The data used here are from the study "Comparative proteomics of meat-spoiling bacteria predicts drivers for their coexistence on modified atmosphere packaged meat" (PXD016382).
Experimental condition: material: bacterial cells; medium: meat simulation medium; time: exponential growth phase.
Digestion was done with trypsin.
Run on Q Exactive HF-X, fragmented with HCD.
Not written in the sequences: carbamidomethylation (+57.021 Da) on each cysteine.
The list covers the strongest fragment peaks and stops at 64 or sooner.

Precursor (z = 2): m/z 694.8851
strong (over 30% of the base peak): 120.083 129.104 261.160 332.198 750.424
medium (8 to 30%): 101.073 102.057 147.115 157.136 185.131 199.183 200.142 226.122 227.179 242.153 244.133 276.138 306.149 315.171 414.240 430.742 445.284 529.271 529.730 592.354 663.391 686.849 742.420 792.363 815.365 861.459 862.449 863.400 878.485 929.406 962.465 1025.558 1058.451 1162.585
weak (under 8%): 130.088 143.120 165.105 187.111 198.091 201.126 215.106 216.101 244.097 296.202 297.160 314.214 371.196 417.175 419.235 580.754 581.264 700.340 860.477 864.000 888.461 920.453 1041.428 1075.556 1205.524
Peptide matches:
1. LLSLVASNNSEGGK [99%]
Modified residues: none | Chemical formula: C58H101N17O22 | Monoisotopic mass: 1387.7307 Da | Precursor error: +17.9 ppm | Backbone bonds with an ion: 7 of 13 | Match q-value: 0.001 | Residues whose order the peaks leave open: S7-E11
Peak assignments: [(102.057, "imm E"), (129.104, "y1-H2O"), (130.088, "y1-NH3"), (147.115, "y1"), (187.111, "y2-NH3"), (199.183, "a2"), (227.179, "b2"), (244.097, "internal EGG"), (244.133, "y3-NH3"), (261.160, "y3"), (296.202, "b3-H2O"), (314.214, "b3"), (529.271, "y11-H2O^2"), (792.363, "y8"), (863.400, "y9"), (962.465, "y10"), (1075.556, "y11"), (1162.585, "y12")]